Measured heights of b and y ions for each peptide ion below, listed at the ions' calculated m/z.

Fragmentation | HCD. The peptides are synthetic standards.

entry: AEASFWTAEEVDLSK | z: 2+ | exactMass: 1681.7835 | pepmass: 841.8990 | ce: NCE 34
# mass/charge | rel. int. | Ion
147.113 | 146 | y1+
201.087 | 999 | b2+
234.145 | 290 | y2+
272.124 | 239 | b3+
347.229 | 262 | y3+
359.156 | 104 | b4+
462.256 | 357 | y4+
506.225 | 36 | b5+
561.324 | 213 | y5+
690.367 | 184 | y6+
692.304 | 57 | b6+
793.352 | 27 | b7+
819.409 | 266 | y7+
890.447 | 489 | y8+
991.494 | 795 | y9+
1177.573 | 587 | y10+
1324.642 | 170 | y11+
1411.674 | 116 | y12+
1482.711 | 51 | y13+

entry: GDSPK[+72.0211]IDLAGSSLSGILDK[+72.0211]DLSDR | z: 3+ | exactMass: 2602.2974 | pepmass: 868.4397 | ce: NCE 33
# mass/charge | rel. int. | Ion
173.056 | 55 | b2+
175.119 | 599 | y1+
290.146 | 109 | y2+
377.178 | 274 | y3+
490.262 | 272 | y4+
517.262 | 74 | y8++
557.257 | 146 | b5+
605.289 | 298 | y5+
670.341 | 114 | b6+
785.368 | 78 | b7+
805.405 | 517 | y6+
898.452 | 86 | b8+
920.432 | 718 | y7+
1033.516 | 999 | y8+
1113.542 | 68 | b11+
1146.600 | 153 | y9+
1200.574 | 234 | b12+
1203.622 | 384 | y10+
1290.654 | 496 | y11+
1403.738 | 57 | y12+

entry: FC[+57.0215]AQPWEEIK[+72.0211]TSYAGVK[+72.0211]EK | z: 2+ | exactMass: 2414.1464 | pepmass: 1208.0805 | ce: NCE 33
# mass/charge | rel. int. | Ion
147.113 | 164 | y1+
476.271 | 873 | y3+
632.361 | 777 | y5+
703.398 | 556 | y6+
866.462 | 395 | y7+
953.494 | 617 | y8+
1054.531 | 942 | y17++
1054.542 | 942 | y9+
1254.658 | 999 | y10+
1367.742 | 271 | y11+
1496.784 | 374 | y12+
1625.827 | 258 | y13+

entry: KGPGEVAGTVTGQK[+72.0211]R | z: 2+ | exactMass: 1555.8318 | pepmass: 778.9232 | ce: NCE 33
# mass/charge | rel. int. | Ion
175.119 | 659 | y1+
469.241 | 273 | b5+
686.365 | 250 | y13++
760.431 | 198 | y6+
918.500 | 899 | y8+
989.537 | 999 | y9+
1088.606 | 607 | y10+
1274.670 | 295 | y12+
1428.744 | 409 | y14+

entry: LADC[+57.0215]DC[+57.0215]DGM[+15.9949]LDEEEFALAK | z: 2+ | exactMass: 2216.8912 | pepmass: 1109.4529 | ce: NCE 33
# mass/charge | rel. int. | Ion
147.113 | 741 | y1+
218.150 | 999 | y2+
331.234 | 619 | y3+
402.271 | 495 | y4+
1051.494 | 567 | y9+

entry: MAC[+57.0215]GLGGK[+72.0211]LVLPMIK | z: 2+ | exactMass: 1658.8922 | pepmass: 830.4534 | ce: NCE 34
# mass/charge | rel. int. | Ion
147.113 | 106 | y1+
203.085 | 75 | b2+
260.197 | 160 | y2+
391.237 | 51 | y3+
420.137 | 94 | b4+
488.290 | 999 | y4+
590.242 | 21 | b6+
601.374 | 297 | y5+
700.443 | 132 | y6+
813.527 | 140 | y7+
1013.643 | 29 | y8+
1070.664 | 109 | y9+
1127.686 | 338 | y10+
1240.770 | 40 | y11+
1297.791 | 100 | y12+

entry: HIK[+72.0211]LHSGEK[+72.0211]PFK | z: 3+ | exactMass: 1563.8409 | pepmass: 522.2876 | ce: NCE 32
# mass/charge | rel. int. | Ion
147.113 | 999 | y1+
251.150 | 457 | b2+
294.181 | 165 | y2+
351.208 | 462 | b5++
391.234 | 709 | y3+
394.724 | 240 | b6++
423.235 | 166 | b7++
432.727 | 38 | y7++
451.266 | 342 | b3+
487.756 | 251 | b8++
501.256 | 268 | y8++
557.798 | 55 | y9++
564.350 | 378 | b4+
587.814 | 849 | b9++
591.350 | 204 | y4+
636.341 | 158 | b10++
657.856 | 390 | y10++
701.409 | 87 | b5+
709.875 | 35 | b11++
720.393 | 39 | y5+
777.414 | 377 | y6+
788.441 | 25 | b6+
845.463 | 24 | b7+
864.446 | 708 | y7+
974.505 | 102 | b8+
1001.505 | 73 | y8+
1114.589 | 74 | y9+
1174.621 | 68 | b9+

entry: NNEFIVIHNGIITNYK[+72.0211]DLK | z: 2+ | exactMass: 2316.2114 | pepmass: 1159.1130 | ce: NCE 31
# mass/charge | rel. int. | Ion
147.113 | 301 | y1+
229.093 | 488 | b2+
260.197 | 362 | y2+
358.136 | 846 | b3+
375.224 | 964 | y3+
505.204 | 999 | b4+
541.275 | 61 | b9++
575.340 | 304 | y4+
618.288 | 557 | b5+
717.357 | 261 | b6+
738.403 | 247 | y5+
744.396 | 206 | y12++
790.415 | 186 | b14++
830.441 | 65 | b7+
852.446 | 279 | y6+
907.015 | 97 | y15++
953.494 | 421 | y7+
967.500 | 455 | b8+
980.549 | 152 | y16++
1029.518 | 251 | b17++
1045.070 | 209 | y17++
1066.578 | 195 | y8+
1081.542 | 178 | b9+
1138.564 | 81 | b10+
1236.683 | 108 | y10+
1251.648 | 439 | b11+
1350.726 | 693 | y11+
1364.732 | 94 | b12+
1465.780 | 53 | b13+
1487.785 | 776 | y12+
1579.823 | 40 | b14+
1600.869 | 377 | y13+
1699.938 | 229 | y14+
1813.022 | 62 | y15+
1943.002 | 61 | b16+

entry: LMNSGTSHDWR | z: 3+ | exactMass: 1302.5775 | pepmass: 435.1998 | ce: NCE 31
# mass/charge | rel. int. | Ion
175.119 | 826 | y1+
245.132 | 137 | b2+
307.146 | 69 | y4++
350.662 | 149 | y5++
359.175 | 12 | b3+
361.198 | 999 | y2+
401.186 | 93 | y6++
429.696 | 236 | y7++
446.207 | 29 | b4+
472.201 | 6 | b9++
473.212 | 451 | y8++
476.225 | 164 | y3+
530.234 | 337 | y9++
565.240 | 19 | b10++
595.754 | 134 | y10++
604.276 | 29 | b6+
613.284 | 179 | y4+
700.316 | 311 | y5+
801.364 | 190 | y6+
858.385 | 305 | y7+
945.417 | 104 | y8+
1059.460 | 16 | y9+

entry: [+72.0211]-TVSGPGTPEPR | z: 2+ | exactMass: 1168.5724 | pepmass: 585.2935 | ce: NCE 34
# mass/charge | rel. int. | Ion
175.119 | 999 | y1+
272.172 | 338 | y2+
273.145 | 99 | b2+
360.177 | 50 | b3+
377.198 | 88 | y7++
498.267 | 385 | y4+
656.336 | 84 | y6+
753.389 | 538 | y7+
810.410 | 352 | y8+
897.442 | 528 | y9+